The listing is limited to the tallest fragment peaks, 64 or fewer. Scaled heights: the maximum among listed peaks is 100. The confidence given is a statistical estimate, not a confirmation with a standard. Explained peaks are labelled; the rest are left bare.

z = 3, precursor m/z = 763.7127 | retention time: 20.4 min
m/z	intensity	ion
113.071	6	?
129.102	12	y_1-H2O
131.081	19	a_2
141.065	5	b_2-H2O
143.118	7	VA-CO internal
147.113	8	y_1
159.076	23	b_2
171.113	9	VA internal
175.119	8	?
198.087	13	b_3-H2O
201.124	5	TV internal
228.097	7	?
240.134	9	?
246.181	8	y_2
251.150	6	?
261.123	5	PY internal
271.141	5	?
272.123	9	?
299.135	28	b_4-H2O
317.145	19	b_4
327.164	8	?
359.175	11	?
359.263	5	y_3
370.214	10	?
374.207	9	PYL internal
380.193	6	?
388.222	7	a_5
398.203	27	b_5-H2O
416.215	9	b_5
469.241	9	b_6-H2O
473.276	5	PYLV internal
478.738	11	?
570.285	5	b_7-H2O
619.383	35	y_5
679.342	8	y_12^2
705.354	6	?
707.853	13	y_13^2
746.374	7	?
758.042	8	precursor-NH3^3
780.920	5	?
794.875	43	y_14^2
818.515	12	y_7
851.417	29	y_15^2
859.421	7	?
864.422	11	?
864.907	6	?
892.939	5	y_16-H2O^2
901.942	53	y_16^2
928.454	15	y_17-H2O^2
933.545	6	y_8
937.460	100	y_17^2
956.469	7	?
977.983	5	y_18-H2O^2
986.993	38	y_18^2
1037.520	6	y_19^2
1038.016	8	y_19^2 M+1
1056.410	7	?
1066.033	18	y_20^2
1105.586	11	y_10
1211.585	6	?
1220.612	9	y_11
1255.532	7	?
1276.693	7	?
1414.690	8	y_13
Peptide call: ASGTVATIC[+71.0371]GHDGDDAKPYLVK 90%
Elemental formula: C98H157N27O34S; Error: +2.4 ppm; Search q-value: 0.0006; Protein: Type II toxin-antitoxin system HicA family toxin (Amuc_1362, B2UKR3); Residues: 34-55; Observed mass: 2288.116 Da

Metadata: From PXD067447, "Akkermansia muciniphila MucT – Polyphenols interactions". Derived from Akkermansia muciniphila ATCC BAA-835. Sample details: strain: MucT (ATCC BAA-835); material: cells; medium: basal medium; treatment: vehicle control; time: 21 h. Peptides were generated by digestion with trypsin. Fragmentation was carried out by HCD, with Orbitrap Exploris 480 as the instrument.